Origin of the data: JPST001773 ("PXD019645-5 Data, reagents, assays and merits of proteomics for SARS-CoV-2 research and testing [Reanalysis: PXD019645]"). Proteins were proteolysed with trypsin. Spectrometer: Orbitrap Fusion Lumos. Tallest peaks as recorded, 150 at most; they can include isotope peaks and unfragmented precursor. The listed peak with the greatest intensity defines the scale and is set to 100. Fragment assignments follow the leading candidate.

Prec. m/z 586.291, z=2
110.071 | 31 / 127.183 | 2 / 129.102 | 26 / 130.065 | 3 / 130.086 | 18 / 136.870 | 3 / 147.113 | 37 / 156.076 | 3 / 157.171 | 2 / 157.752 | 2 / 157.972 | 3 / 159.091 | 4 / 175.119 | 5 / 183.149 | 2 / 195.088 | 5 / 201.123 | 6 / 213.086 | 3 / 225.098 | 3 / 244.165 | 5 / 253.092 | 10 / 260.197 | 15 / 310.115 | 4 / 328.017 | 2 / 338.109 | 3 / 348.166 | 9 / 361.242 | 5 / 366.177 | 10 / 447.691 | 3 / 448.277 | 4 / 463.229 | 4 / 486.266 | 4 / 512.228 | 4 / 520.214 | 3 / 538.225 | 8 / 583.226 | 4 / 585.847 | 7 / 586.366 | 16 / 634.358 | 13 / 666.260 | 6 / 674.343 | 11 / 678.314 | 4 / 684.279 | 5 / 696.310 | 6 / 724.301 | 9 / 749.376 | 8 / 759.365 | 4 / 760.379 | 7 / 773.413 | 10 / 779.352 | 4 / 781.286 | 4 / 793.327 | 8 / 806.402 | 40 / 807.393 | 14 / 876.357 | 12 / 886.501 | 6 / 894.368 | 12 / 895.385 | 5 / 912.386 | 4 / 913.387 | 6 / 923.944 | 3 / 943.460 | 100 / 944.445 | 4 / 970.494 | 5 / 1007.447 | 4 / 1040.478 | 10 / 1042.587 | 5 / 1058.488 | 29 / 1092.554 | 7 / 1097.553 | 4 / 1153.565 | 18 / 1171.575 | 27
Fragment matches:
110.071	Imm-H
129.102	y1-H2O
130.086	y1-NH3
147.113	y1
159.091	Imm-W
195.088	int(HG)
201.123	a2
225.098	int(DH-CO)
253.092	int(DH)
260.197	y2
310.115	int(DHG)
348.166	b3-H2O
361.242	y3
366.177	b3
447.691	b8-H2O++
448.277	y4
463.229	y8-H2O++
520.214	b5-H2O
538.225	b5
634.358	y5
696.310	a6
724.301	b6
749.376	y6
793.327	b7-H2O
806.402	y7
894.368	b8-H2O
912.386	b8
943.460	y8
1007.447	b9-H2O
1040.478	y9-H2O
1058.488	y9
1171.575	precursor
Candidates, best first:
1. LDHGDWSTLK - near certain
Formula: C52H78N14O17
Explained intensity: 69%
Cleavages seen: 9 of 9